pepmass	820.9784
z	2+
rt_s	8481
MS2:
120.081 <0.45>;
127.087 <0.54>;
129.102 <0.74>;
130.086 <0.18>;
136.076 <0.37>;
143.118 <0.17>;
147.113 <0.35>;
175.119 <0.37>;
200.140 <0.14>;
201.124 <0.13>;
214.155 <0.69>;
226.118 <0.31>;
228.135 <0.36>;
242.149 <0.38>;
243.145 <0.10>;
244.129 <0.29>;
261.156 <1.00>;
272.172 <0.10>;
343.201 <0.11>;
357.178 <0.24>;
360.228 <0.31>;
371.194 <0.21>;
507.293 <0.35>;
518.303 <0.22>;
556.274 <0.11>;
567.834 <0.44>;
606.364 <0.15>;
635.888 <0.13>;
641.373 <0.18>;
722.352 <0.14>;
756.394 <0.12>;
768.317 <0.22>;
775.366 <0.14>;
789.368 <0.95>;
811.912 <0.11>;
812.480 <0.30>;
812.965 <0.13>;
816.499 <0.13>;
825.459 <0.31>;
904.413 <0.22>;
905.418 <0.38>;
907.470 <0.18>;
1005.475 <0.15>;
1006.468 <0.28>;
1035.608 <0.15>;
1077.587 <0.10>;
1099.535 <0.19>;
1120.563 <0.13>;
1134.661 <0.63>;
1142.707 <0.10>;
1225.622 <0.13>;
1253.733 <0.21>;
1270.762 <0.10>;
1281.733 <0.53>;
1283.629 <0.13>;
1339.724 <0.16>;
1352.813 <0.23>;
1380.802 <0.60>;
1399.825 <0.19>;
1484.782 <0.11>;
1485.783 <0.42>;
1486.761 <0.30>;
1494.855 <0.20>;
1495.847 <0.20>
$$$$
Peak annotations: {"147.11": "y1+", "261.16": "y2+", "360.23": "y3+", "507.29": "y4+", "606.36": "y5+", "816.50": "y7+", "1142.71": "y10+", "1270.76": "y11+", "635.89": "y11++", "242.15": "b2+", "371.19": "b3+", "556.27": "b5+", "825.46": "b7+", "1035.61": "b9+", "518.30": "b9++", "1134.66": "b10+", "567.83": "b10++", "1281.73": "b11+", "641.37": "b11++", "1380.80": "b12+", "1494.86": "b13+", "129.10": "y1-H2O+", "130.09": "y1-NH3+", "243.15": "y2-H2O+", "244.13": "y2-NH3+", "1253.73": "y11-NH3+", "214.16": "a2+", "343.20": "a3+", "1352.81": "a12+", "120.08": "imm F", "1495.85": "b13+ isotope"}
Best candidate: [+57.0215]-ALEQGLRPIVFVNK
Probability correct: 0.65
Observed mass: 1639.942 Da

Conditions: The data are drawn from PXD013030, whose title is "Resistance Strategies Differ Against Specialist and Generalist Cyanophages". Sample conditions: organism: Synechococcus; treatment: cyanophage infection. Digestion: trypsin. The peptide ions were fragmented by HCD; the mass spectrometer was Q Exactive.